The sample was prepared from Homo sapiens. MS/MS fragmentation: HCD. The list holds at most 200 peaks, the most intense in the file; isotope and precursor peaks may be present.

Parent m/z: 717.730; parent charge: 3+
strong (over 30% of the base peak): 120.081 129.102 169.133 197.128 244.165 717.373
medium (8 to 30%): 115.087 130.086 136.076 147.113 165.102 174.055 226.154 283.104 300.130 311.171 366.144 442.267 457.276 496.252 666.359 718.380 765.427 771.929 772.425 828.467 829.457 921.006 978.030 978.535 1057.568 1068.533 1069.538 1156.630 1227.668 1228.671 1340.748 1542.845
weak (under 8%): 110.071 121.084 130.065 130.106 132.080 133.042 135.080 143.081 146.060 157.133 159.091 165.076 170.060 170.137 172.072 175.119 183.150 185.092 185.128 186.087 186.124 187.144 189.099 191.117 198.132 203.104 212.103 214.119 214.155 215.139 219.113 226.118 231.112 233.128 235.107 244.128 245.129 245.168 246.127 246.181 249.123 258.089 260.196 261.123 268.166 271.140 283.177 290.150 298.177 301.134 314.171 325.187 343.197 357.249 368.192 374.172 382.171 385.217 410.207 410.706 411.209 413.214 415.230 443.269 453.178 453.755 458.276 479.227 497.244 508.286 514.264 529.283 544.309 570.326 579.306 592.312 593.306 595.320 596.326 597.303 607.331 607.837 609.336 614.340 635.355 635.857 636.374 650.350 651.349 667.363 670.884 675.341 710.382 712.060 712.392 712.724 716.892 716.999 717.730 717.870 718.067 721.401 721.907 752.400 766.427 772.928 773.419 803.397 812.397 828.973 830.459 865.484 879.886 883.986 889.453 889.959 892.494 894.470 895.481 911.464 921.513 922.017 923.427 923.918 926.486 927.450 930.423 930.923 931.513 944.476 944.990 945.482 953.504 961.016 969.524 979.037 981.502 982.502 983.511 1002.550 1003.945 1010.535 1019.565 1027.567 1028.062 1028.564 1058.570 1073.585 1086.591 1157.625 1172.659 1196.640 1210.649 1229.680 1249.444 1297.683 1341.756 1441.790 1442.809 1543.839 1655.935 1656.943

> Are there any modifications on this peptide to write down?
No modifications to list.

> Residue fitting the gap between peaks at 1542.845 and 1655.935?
gap=113.090; residue=leucine or isoleucine (L/I); residue mass=113.084

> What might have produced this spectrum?
PVNGQITTIAVLDRESPNVK
Confidence: 0.99
Other possibilities: none found

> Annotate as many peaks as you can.
- a_2, 169.13
- b_2, 197.13
- y_1-H2O, 129.10
- y_1, 147.11
- y_11, 1227.67
- y_18++, 978.03
- internal NGQ, 300.13
- y_18++ M+1, 978.54
- b_3, 311.17
- y_14++, 771.93
- y_14++ M+1, 772.43
- y_1-NH3, 130.09
- y_9, 1057.57
- y_15++, 828.47
- y_17++, 921.01
- y_7, 829.46
- y_14, 1542.85
- y_4, 457.28
- y_10, 1156.63
- y_11 M+1, 1228.67
- b_5, 496.25
- y_12, 1340.75
- a_2 M+1, 170.14
- internal IA-CO, 157.13
- y_8, 944.48
- y_2, 246.18
- y_19++, 1027.57
- y_18++ M+2, 979.04
- y_15++ M+1, 828.97
- y_18-NH3++, 969.52
- internal PN, 212.10
- y_13, 1441.79
- y_17++ M+1, 921.51
- y_13++, 721.40
- y_14 M+1, 1543.84
- internal GQ, 186.09
- precursor+++ M+1, 718.07
- internal IA, 185.13
- b_4, 368.19
- y_19++ M+1, 1028.06
- y_5, 544.31
- y_4 M+1, 458.28
- internal NGQI, 413.21
- internal LDR, 385.22
- y_10 M+1, 1157.63
- y_11++, 614.34
- y_8 M+1, 945.48
- precursor+++, 717.73
- b_5-NH3, 479.23
- y_19++ M+2, 1028.56
- y_13++ M+1, 721.91
- y_12++, 670.88
- y_12 M+1, 1341.76
- y_9 M+1, 1058.57
- precursor-NH3+++, 712.06
- y_7++, 415.23
- internal IT-CO, 187.14
- a_3, 283.18
- precursor-NH3+++ M+1, 712.39
- internal NG, 172.07
- internal SP, 185.09
- y_16++, 892.49
- b_6, 609.34
- y_15, 1655.94
- precursor-NH3+++ M+2, 712.72
- b_2 M+1, 198.13
- y_9++, 529.28
- y_11 M+2, 1229.68
- y_14++ M+2, 772.93
- internal IT, 215.14
- internal TT, 203.10
- b_7, 710.38
- y_16-NH3++, 883.99
- internal VN-CO, 186.12
- internal LDRE, 514.26
- y_11-NH3, 1210.65
- y_17++ M+2, 922.02
- y_1-H2O M+1, 130.11
- y_8-NH3, 927.45
- b_18++, 953.50
- y_7 M+1, 830.46
- y_3-NH3, 343.20
- b_6-NH3, 592.31
- b_18-NH3++, 944.99
- internal NGQ M+1, 301.13
- y_15 M+1, 1656.94
- internal VNG, 271.14
- internal VN, 214.12

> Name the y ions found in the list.
y1, y2, y4, y5, y7, y8, y9, y10, y11, y12, y13, y14, y15, y16, y17, y18 and y19.

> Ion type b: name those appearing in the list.
b2, b3, b4, b5, b6, b7 and b18.

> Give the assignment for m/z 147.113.
At m/z 147.113 the ion is y_1, which denotes the last residue (K), charge 1+.

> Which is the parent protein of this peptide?
Cadherin-2 (CDH2, P19022), residues 548 to 567.